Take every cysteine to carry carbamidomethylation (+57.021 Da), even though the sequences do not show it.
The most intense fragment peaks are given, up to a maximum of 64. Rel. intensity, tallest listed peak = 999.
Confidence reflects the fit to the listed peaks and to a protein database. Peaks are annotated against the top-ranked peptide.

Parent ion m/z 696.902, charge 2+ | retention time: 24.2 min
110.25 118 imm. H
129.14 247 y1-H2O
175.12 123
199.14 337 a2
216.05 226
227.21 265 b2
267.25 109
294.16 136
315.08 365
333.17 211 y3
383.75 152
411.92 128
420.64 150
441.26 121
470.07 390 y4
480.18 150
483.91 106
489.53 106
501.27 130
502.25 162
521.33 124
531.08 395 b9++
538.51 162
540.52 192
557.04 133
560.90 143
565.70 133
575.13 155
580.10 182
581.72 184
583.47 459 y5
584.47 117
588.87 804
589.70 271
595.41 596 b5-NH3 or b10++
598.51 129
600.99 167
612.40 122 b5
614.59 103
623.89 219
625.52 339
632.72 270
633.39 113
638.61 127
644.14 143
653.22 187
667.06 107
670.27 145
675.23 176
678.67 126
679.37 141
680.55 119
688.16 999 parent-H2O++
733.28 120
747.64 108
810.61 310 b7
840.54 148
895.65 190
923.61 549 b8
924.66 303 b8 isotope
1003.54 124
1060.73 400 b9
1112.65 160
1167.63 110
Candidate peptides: {"LLRNDVVIHEGK": 0.99}
PTMs: none
Bond coverage: 5 of 11
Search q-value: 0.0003
Residues the ladder does not order: R3-D5, E10-K12

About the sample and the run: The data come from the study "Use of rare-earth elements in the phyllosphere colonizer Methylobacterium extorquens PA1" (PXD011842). The sample is from Methylorubrum extorquens PA1. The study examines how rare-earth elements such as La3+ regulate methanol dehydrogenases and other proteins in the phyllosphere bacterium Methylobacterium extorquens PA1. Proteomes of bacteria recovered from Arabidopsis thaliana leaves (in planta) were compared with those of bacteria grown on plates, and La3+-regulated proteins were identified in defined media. Conditions of this sample: strain: PA1; material: bacterial cells. Digestion: trypsin. Tandem mass spectra were obtained on Orbitrap Fusion by means of HCD fragmentation. The fragment scans are low resolution (about ±0.5 m/z).